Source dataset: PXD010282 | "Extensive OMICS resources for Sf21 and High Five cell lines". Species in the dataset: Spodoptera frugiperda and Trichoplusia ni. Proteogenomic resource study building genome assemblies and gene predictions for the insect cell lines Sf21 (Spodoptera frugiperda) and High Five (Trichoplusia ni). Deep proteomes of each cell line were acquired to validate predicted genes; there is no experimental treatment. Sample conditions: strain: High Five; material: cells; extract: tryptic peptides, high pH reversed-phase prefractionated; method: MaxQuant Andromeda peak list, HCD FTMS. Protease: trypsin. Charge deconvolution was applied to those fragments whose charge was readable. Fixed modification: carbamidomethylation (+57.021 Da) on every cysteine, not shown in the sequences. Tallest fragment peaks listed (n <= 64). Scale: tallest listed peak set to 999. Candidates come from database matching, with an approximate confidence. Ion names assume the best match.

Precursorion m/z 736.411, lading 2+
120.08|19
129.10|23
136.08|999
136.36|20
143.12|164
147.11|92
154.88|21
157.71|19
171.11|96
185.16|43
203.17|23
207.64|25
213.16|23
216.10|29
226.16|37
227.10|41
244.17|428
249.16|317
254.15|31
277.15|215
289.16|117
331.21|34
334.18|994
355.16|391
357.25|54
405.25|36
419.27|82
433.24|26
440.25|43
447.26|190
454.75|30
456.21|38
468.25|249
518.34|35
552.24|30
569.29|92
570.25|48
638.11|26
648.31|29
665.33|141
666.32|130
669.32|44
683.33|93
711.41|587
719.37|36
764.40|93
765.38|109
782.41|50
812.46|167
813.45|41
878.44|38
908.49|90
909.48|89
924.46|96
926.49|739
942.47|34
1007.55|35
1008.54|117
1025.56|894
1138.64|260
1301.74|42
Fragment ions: y1 +K 147.11 | y2 +P 244.17 | y3 +I 357.25 | y6 +PEQ 711.41 | y7 +T 812.46 | y8 +N 926.49 | y9 +V 1025.56 | y10 +I 1138.64 | b2 +GI 171.11 | b3 +Y 334.18 | b4 +I 447.26 | y1-H2O 129.10 | y2-H2O 226.16 | y8-H2O 908.49 | y8-NH3 909.48 | y8-H2O++ 454.75 | y9-H2O 1007.55 | y9-NH3 1008.54 | a2 143.12 | a4 419.27 | internal IV-CO 185.16 | internal IV 213.16 | internal NT 216.10 | internal PE 227.10 | internal IY-CO 249.16 | internal IY 277.15 | internal PEQ 355.16 | internal PEQI 468.25 | imm. Y 136.08
Best match: GIYIVNTPEQIPK (99%)
Modifications: none; Calculated mass: 1470.8082 Da; Cleavages seen: 9 of 12; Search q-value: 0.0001